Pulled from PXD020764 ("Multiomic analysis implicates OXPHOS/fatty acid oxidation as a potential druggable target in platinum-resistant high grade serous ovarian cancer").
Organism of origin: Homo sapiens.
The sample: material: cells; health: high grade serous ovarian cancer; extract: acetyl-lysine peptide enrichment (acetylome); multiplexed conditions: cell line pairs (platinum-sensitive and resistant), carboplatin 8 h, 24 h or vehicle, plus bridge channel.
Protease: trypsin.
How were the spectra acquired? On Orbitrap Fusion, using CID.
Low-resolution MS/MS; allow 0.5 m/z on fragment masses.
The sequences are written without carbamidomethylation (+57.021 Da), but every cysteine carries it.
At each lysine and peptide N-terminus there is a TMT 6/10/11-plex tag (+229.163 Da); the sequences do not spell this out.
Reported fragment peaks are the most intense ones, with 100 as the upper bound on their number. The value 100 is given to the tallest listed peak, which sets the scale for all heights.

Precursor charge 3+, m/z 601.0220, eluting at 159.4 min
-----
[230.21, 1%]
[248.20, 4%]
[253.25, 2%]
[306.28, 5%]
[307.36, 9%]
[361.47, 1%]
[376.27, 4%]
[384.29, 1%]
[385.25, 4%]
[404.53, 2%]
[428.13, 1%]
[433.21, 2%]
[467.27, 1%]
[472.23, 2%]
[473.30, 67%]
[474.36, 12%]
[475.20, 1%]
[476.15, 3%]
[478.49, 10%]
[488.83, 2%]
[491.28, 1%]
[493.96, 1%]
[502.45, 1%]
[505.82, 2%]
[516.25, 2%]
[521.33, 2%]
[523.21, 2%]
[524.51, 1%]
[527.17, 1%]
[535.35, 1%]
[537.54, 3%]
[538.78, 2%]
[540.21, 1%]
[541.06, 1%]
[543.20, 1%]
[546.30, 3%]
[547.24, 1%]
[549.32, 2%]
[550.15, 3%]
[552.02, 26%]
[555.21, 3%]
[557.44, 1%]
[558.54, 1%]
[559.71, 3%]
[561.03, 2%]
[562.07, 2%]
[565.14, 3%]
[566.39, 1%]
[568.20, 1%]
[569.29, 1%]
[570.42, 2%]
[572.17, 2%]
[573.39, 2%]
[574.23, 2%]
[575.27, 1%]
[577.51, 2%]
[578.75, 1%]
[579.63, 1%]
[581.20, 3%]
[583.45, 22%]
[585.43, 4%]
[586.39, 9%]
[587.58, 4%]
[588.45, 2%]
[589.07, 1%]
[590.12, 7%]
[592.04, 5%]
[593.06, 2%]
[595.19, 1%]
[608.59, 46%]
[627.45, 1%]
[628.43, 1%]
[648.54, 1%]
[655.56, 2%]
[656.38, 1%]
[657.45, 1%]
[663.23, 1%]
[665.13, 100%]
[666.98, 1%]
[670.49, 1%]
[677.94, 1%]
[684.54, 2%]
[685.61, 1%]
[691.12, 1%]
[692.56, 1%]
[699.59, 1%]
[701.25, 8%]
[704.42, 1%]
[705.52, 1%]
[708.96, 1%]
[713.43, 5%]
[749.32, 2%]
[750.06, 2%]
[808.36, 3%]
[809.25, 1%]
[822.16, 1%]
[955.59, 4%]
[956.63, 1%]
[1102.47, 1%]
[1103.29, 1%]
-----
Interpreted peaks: 376.27 -> y1 +K, 473.30 -> y2 +P, 586.39 -> y3 +L, 808.36 -> b5, 955.59 -> b6 +F, 478.49 -> b6++, 552.02 -> b7++ +F, 608.59 -> b8++ +L, 665.13 -> b9++ +L, 474.36 -> y2 13C, 587.58 -> y3 13C, 809.25 -> b5 13C, 956.63 -> b6 13C
Peptide: FM[+15.9949]NAVFFLLPK (0.99)
Modifications: oxidation on M2 | Error: +1.5 ppm | Bonds covered: 6 of 10 | Protein: DNA-dependent protein kinase catalytic subunit (PRKDC, P78527) | Organism: Homo sapiens